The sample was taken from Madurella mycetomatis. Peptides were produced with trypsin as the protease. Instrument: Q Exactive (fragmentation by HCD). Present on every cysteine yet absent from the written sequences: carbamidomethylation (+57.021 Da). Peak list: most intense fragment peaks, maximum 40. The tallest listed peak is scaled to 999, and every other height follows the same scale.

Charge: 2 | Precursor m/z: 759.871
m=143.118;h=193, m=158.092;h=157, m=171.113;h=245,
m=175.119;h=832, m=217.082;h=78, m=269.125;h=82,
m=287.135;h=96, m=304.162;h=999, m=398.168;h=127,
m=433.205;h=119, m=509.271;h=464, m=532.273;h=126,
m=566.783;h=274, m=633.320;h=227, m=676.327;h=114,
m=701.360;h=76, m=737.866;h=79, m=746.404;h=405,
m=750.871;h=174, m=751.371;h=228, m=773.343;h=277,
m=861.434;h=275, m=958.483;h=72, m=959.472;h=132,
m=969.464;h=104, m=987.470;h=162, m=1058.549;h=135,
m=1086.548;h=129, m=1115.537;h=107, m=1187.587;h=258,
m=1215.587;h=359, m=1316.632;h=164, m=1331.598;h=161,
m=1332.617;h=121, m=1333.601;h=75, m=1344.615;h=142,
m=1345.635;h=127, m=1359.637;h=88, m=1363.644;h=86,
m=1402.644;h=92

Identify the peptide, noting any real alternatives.
VASEDRDLTVEER
Estimated confidence: 0.99

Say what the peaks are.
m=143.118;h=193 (a2+), m=158.092;h=157 (y1-NH3+), m=171.113;h=245 (b2+),
m=175.119;h=832 (y1+), m=217.082;h=78 (int. SE), m=269.125;h=82 (none),
m=287.135;h=96 (y2-NH3+), m=304.162;h=999 (y2+), m=398.168;h=127 (none),
m=433.205;h=119 (y3+), m=509.271;h=464 (y8++), m=532.273;h=126 (y4+),
m=566.783;h=274 (y9++), m=633.320;h=227 (y5+), m=676.327;h=114 (none),
m=701.360;h=76 (none), m=737.866;h=79 (none), m=746.404;h=405 (y6+),
m=750.871;h=174 (prec-H2O++), m=751.371;h=228 (prec-H2O++ isotope), m=773.343;h=277 (b7+),
m=861.434;h=275 (y7+), m=958.483;h=72 (none), m=959.472;h=132 (none),
m=969.464;h=104 (b9-H2O+), m=987.470;h=162 (b9+), m=1058.549;h=135 (a10+),
m=1086.548;h=129 (b10+), m=1115.537;h=107 (y9-NH3+), m=1187.587;h=258 (a11+),
m=1215.587;h=359 (b11+), m=1316.632;h=164 (none), m=1331.598;h=161 (y11-NH3+),
m=1332.617;h=121 (none), m=1333.601;h=75 (none), m=1344.615;h=142 (none),
m=1345.635;h=127 (none), m=1359.637;h=88 (none), m=1363.644;h=86 (none),
m=1402.644;h=92 (y12-NH3+)

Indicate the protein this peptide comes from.
DNA damage checkpoint protein rad24 (MMYC01_205052, A0A175W2D6), residues 38 to 50.

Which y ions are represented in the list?
y1, y2, y3, y4, y5, y6, y7, y8 and y9.

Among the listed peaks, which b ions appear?
b2, b7, b9, b10 and b11.

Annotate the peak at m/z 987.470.
m/z: 987.470 | Ion: b9+ | Description: the first 9 residues (VASEDRDLT), charge 1+